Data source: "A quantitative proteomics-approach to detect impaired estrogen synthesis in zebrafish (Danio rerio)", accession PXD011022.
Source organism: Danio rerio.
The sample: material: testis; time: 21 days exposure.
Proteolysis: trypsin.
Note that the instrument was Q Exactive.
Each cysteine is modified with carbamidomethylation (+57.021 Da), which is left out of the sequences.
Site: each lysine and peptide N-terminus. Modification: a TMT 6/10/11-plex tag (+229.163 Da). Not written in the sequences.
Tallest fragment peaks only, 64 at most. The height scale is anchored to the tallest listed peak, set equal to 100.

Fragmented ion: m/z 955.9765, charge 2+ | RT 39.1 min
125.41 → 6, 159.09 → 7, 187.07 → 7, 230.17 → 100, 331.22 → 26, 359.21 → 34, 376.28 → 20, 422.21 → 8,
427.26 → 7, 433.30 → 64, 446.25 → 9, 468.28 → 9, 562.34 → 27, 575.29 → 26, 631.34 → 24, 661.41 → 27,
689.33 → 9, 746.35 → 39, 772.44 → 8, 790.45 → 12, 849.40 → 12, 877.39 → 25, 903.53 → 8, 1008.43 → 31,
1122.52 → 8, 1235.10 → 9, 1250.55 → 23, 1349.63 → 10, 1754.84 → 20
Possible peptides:
#1 ESENGMMLEVEGK 0.99
Chemical formula: C74[13C]8H137N17[15N]2O28S2 | Precursor mass error: -7.7 ppm | Explained intensity: 84% | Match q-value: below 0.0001 | From protein: Translationally-controlled tumor protein homolog (tpt1, Q9DGK4) | Protein positions: 22-34 | Organism: Danio rerio
Ion assignments: 187.07 = internal-EG, 230.17 = whole tag, 331.22 = a1, 359.21 = b1, 376.28 = y1, 433.30 = y2, 446.25 = b2, 562.34 = y3, 575.29 = b3, 661.41 = y4, 689.33 = b4, 746.35 = b5, 772.44 = y5-H2O, 790.45 = y5, 849.40 = a6, 877.39 = b6, 903.53 = y6, 1008.43 = b7, 1250.55 = b9, 1349.63 = b10